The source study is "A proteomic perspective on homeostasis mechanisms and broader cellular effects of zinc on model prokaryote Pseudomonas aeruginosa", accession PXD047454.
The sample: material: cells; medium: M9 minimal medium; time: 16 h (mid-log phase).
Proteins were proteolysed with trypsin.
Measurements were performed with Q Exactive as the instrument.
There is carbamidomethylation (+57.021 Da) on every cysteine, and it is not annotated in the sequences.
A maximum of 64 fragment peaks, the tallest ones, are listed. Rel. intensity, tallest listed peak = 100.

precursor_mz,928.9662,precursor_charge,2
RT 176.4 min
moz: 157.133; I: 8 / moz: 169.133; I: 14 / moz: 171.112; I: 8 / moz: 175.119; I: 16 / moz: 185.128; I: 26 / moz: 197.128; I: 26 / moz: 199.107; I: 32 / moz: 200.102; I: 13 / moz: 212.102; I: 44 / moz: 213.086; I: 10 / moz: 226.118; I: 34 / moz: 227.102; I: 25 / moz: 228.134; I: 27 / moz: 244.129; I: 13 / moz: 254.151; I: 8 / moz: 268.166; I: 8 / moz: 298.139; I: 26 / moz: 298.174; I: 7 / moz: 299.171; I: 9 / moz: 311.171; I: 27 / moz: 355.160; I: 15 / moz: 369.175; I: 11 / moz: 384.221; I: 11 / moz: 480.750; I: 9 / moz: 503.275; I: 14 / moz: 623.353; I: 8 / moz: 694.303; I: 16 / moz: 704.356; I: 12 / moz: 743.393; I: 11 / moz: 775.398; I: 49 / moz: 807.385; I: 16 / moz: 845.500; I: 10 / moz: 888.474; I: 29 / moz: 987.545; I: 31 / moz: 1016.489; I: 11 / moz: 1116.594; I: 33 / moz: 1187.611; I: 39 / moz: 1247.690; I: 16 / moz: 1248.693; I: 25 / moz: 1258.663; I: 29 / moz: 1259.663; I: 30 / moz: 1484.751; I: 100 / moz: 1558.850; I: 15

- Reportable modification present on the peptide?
  No, there is none to report.

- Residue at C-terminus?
  R, that is, arginine.

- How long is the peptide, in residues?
  18 residues long.

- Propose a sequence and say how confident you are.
    AATEPEAAEVLAALEESR 99%

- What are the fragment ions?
  internal LA-CO at 157.133, y1 at 175.119, internal LA at 185.128, internal EP-CO at 199.107, b3-H2O at 226.118, internal EP at 227.102, b3 at 244.129, internal PEA at 298.139, b4-H2O at 355.160, internal PEAA at 369.175, y6 at 704.356, y7 at 775.398, y8 at 888.474, y9 at 987.545, y10 at 1116.594, y11 at 1187.611, y12 at 1258.663, y12 iso1 at 1259.663, y14 at 1484.751

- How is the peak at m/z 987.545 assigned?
  The m/z 987.545 peak is y9, meaning the last 9 residues (VLAALEESR), charge 1+.

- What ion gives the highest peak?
  mz=1484.751; ion=y14; description=the last 14 residues (PEAAEVLAALEESR), charge 1+

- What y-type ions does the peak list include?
  y1, y6, y7, y8, y9, y10, y11, y12 and y14.